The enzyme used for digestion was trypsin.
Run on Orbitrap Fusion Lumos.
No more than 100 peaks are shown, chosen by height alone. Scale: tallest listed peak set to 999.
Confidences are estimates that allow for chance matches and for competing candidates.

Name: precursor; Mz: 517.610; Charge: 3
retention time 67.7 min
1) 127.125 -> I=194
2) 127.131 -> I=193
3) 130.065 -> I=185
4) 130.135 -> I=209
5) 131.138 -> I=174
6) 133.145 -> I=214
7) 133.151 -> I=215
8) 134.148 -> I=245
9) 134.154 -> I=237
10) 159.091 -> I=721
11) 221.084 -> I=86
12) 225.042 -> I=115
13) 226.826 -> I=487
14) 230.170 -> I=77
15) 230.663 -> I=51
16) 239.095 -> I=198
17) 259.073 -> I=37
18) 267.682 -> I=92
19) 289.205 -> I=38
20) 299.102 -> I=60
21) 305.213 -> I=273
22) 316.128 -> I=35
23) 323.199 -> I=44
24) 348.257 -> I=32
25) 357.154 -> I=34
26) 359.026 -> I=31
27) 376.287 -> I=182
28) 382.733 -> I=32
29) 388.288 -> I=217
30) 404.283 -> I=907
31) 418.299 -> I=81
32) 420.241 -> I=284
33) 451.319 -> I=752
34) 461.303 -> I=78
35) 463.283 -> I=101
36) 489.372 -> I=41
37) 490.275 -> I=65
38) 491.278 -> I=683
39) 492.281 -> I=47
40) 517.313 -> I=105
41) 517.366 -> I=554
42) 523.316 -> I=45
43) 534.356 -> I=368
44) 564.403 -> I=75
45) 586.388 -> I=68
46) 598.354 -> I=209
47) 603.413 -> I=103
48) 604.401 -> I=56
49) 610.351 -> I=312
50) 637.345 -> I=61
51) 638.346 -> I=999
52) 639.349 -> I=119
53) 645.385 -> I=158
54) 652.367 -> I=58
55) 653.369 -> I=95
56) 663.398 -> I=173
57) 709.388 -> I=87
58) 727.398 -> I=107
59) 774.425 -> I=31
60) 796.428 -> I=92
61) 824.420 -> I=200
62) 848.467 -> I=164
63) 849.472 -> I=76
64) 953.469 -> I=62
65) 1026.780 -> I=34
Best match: [+304.2071]-DAFWEM[+15.9949]K[+304.2071] - almost certain, 99%
Chemical formula: C59[13C]14H109N11[15N]4O19S
Cleavages seen: 6 of 6
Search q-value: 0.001
Neutral mass: 1549.808 Da
Stretches of unproven order: none
Labelled peaks:
ion	m/z
tag reporter	127.125
tag reporter	127.131
tag reporter	130.135
tag reporter	131.138
tag reporter	133.145
tag reporter	133.151
tag reporter	134.148
tag reporter	134.154
immonium W	159.091
whole tag	305.213
int(WE)	316.128
b1+	420.241
y1+	451.319
a2+	463.283
b2+	491.278
b2+ iso1	492.281
y2-CH4SO+	534.356
y2+	598.354
a3+	610.351
b3+	638.346
b3+ iso1	639.349
y3-CH4SO+	663.398
y3-H2O+	709.388
y3+	727.398
a4+	796.428
b4+	824.420
y4-CH4SO+	849.472
b5+	953.469